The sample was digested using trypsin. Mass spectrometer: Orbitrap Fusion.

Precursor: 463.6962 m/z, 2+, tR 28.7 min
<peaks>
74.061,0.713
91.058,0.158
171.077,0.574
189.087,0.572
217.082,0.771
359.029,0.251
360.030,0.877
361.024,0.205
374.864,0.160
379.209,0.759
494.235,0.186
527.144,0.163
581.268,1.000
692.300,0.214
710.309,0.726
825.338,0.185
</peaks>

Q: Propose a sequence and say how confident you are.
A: TDESDFGR
Match confidence: confident
Alternative assignments: none

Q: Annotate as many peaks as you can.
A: 379.21 = y3+; 494.24 = y4+; 581.27 = y5+; 710.31 = y6+; 825.34 = y7+; 217.08 = b2+; 692.30 = y6-H2O+; 74.06 = a1+; 189.09 = a2+